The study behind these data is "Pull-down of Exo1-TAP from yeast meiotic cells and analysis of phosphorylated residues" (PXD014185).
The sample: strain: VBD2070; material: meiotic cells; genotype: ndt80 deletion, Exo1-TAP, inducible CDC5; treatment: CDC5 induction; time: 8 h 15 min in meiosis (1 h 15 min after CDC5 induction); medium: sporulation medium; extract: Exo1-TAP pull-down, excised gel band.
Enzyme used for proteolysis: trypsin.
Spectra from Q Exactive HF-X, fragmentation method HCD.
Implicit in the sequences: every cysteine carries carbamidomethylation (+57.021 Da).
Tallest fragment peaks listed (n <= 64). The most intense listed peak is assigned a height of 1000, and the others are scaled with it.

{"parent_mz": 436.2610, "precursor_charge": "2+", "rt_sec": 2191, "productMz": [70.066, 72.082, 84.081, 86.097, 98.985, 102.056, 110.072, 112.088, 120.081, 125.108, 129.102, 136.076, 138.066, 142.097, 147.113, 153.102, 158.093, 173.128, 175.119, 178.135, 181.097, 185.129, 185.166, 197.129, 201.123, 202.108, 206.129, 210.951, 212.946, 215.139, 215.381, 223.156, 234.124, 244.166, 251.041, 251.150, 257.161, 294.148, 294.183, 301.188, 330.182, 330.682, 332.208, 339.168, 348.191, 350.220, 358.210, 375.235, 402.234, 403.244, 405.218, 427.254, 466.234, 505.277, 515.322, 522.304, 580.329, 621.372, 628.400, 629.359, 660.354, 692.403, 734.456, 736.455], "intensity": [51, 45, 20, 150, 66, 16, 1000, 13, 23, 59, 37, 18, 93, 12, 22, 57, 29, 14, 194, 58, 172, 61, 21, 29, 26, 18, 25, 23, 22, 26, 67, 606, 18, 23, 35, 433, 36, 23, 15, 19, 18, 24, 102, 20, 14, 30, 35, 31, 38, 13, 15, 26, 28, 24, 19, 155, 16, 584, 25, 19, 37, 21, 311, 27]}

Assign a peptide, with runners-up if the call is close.
HLVFTVR, probability 0.99

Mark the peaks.
175.119 -> y1, 375.235 -> y3, 522.304 -> y4, 621.372 -> y5, 734.456 -> y6, 251.150 -> b2, 350.220 -> b3, 158.093 -> y1-17, 257.161 -> y2-17, 358.210 -> y3-17, 505.277 -> y4-17, 332.208 -> b3-18, 580.329 -> b5-18, 223.156 -> a2, 427.254 -> prec-18^2, 173.128 -> int. TV-28, 201.123 -> int. TV, 330.182 -> int. VFT-18, 348.191 -> int. VFT, 72.082 -> V immonium, 86.097 -> L/I immonium, 110.072 -> H immonium, 112.088 -> R-17 immonium, 120.081 -> F immonium

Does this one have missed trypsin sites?
None were missed.

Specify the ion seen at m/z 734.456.
The signal at m/z 734.456 corresponds to y6, namely the last 6 residues (LVFTVR), charge 1+.